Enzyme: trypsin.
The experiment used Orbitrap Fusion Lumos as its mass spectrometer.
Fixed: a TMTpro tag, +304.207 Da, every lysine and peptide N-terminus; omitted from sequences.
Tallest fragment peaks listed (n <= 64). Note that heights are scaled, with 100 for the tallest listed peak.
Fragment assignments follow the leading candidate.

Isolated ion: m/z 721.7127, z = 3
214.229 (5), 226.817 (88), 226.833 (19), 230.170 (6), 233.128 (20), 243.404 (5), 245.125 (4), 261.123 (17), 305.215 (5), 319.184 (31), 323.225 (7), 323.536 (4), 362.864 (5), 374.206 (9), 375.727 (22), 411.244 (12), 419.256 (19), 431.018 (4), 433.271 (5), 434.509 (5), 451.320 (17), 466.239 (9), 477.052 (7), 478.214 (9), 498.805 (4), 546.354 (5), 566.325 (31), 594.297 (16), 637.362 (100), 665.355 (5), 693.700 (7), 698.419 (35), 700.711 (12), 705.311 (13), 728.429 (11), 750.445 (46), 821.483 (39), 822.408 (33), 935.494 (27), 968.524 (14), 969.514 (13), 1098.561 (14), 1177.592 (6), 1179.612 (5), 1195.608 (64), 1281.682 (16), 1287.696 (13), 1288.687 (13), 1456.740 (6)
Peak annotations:
466.239	y4
594.297	y5
822.408	y7
935.494	y8
1098.561	y9
1195.608	y10
419.256	b1
566.325	b2
637.362	b3
750.445	b4
821.483	b5
968.524	b6
245.125	y2-NH3
1177.592	y10-H2O
233.128	int(PY-CO)
261.123	int(PY)
374.206	int(PYL)
305.215	intact tag
Putative peptide: NFALAM[Oxidation]PYLVEQGFSR - 99%
Formula: C93[13C]7H152N22[15N]2O27S | Precursor error: +0.4 ppm | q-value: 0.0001 | Measured neutral mass: 2162.116 Da